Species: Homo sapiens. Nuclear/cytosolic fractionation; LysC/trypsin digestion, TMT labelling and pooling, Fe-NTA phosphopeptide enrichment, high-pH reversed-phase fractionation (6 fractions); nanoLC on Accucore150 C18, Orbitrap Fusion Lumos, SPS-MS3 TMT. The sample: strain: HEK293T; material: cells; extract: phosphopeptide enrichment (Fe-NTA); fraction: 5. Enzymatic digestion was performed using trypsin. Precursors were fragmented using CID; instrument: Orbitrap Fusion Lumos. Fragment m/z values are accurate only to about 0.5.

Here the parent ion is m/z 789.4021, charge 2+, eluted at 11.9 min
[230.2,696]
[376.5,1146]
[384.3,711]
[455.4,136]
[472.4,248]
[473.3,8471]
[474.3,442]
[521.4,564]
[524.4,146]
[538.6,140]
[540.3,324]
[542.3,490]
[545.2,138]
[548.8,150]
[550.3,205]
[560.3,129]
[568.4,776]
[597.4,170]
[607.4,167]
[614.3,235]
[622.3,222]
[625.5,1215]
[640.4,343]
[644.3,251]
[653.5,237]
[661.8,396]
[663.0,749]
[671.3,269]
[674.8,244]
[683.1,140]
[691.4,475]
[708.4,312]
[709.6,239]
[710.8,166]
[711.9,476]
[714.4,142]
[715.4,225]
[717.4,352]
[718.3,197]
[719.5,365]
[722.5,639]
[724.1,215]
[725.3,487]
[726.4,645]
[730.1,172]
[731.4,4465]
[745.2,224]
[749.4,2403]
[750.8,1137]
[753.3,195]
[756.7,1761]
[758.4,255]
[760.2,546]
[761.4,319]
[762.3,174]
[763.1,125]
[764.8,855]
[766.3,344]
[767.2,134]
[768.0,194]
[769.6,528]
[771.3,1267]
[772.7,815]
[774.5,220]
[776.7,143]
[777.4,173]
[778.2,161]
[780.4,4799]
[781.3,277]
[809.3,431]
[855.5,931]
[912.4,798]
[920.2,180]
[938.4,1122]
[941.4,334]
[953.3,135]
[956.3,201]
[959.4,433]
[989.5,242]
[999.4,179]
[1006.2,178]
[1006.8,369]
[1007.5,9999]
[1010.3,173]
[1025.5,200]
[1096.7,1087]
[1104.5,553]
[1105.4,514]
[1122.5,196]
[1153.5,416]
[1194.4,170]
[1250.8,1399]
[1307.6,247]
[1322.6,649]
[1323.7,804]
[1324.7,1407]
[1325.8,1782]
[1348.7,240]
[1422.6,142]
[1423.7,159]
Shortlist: {"(+229.16)-PGPSGPSES(+79.97)PK(+229.16)": 0.99}
PTMs: a TMT 6/10/11-plex tag on the N-terminus, phosphorylation on S9 and a TMT 6/10/11-plex tag on K11
Explained intensity: 48%
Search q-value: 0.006
From protein: Chromosome alignment-maintaining phosphoprotein 1 (CHAMP1, Q96JM3)
Position in protein: 499-509
Identified fragments: b9-H3PO4 1007.5 | y2 473.3 | precursor-H2O(2+) 780.4 | b5 625.5 | y1 376.5 | b8 938.4 | y9-H3PO4 1096.7 | y6-H3PO4 855.5 | b4 568.4 | b2 384.3 | b6 722.5 | b10-H3PO4 1104.5 | y4 769.6 | y3-H3PO4 542.3 | y2 13C 474.3 | y10-H3PO4 1153.5 | y3 640.4 | y4-H3PO4 671.3 | y5-H3PO4 758.4 | y3-H2O 622.3 | b4-H2O 550.3